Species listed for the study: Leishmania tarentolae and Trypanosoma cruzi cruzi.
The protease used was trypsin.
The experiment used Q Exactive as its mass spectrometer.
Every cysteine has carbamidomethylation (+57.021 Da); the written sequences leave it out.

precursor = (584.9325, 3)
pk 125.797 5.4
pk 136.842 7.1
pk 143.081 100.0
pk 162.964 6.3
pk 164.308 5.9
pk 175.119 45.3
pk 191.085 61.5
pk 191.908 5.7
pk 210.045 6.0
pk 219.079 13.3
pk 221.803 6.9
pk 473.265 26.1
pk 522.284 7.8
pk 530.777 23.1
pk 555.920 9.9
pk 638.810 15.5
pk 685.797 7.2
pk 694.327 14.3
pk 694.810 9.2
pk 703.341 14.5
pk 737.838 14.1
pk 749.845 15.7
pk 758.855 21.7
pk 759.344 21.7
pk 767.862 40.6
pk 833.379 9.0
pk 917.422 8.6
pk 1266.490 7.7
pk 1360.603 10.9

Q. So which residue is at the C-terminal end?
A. R (arginine).

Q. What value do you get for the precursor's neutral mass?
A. The value is 1751.776 Da, the product of (m/z − 1.00728) and 3.

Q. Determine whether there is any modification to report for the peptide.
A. Yes, modified as follows: deamidation on N7.

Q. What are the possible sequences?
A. SMEETDN[Deamidated]EREISRR - 0.98

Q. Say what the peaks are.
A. {"175.119": "y1", "473.265": "y7²⁺", "530.777": "y8²⁺", "638.810": "y10²⁺", "703.341": "y11²⁺", "767.862": "y12²⁺", "833.379": "y13²⁺", "555.920": "y13³⁺", "219.079": "b2", "694.327": "y11-H2O²⁺", "758.855": "y12-H2O²⁺", "759.344": "y12-NH3²⁺", "191.085": "a2"}